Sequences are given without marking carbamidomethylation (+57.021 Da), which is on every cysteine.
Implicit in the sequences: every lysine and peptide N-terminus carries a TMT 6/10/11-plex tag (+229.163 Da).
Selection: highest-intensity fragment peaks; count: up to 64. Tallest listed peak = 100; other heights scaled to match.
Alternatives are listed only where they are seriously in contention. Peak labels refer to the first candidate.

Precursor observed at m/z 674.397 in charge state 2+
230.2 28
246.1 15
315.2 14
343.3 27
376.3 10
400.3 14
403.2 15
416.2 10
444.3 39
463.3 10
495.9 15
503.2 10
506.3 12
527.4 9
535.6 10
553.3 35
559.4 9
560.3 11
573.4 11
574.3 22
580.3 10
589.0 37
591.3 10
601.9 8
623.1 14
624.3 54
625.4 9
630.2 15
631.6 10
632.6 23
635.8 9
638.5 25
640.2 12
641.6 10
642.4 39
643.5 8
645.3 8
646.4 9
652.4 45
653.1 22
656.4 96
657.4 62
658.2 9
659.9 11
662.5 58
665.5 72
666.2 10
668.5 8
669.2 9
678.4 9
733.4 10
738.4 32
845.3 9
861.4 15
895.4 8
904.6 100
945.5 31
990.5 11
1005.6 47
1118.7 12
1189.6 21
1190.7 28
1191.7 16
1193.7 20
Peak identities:
y1 +K: 376.3
y2 +S: 463.3
y3 +Q: 591.3
y4 +S: 678.4
y6 +PE: 904.6
y7 +T: 1005.6
b1 +L: 343.3
b2 +T: 444.3
y3-18: 573.4
y3-17: 574.3
b4-18: 652.4
a1: 315.2
a2: 416.2
prec-18^2: 665.5
Plausible peptides:
- LTPESQSK, 99%
Modified residues: only the fixed ones | Backbone bonds with an ion: 6 of 7

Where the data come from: Organism of origin: Homo sapiens. Sample details: fraction: 2. Digestion: trypsin. How were the spectra acquired? On Orbitrap Fusion Lumos, using CID. MS2 resolution: low (0.5 m/z tolerance).